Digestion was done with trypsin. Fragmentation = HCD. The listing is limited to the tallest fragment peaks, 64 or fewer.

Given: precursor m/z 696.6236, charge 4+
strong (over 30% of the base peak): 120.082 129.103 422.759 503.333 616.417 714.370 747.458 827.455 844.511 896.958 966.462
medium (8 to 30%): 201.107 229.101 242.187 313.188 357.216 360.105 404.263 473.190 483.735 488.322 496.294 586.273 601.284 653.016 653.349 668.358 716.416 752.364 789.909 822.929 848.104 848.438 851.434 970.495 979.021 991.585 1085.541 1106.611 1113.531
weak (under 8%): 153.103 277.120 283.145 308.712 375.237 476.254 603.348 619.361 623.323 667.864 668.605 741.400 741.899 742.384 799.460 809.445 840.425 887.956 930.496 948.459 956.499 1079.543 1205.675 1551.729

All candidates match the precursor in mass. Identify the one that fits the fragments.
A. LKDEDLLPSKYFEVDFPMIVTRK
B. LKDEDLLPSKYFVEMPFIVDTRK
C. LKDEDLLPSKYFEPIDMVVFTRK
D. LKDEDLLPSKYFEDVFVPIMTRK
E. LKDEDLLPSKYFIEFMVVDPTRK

It is A, LKDEDLLPSKYFEVDFPMIVTRK. Per candidate, the matched b and y ions number 27 for A, 14 for B, 17 for C, 22 for D and 13 for E.

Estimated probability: 99%
Labelled peaks: y7 at 844.51, y7++ at 422.76, y5 at 616.42, y1-H2O at 129.10, imm. F at 120.08, y4 at 503.33, b7 at 827.46, y6 at 747.46, b15++ at 896.96, b6 at 714.37, y16++ at 979.02, y8++ at 496.29, b16++ at 970.50, internal-DEDL at 473.19, internal-DED at 360.11, y3 at 404.26, y21+++ isotope at 848.44, b5 at 601.28, internal-PSK at 313.19, internal-PM at 229.10, y8 at 991.59, internal-PSKYFE at 752.36, y16+++ isotope at 653.35, y9 at 1106.61, b2 at 242.19, internal-PM-CO at 201.11, y22++++ at 668.36, y21+++ at 848.10, y16+++ at 653.02, y13++ at 822.93, b13++ at 789.91, b3 at 357.22, y12++ isotope at 741.90, b7-H2O at 809.45, a7 at 799.46, y22++++ isotope at 668.61, y5++ at 308.71, y12++ at 741.40, internal-PSKY at 476.25, internal-PSKYF at 623.32, internal-FE at 277.12, y15++ at 930.50, b15-H2O++ at 887.96, y10++ at 603.35, y11++ at 667.86, y10 at 1205.68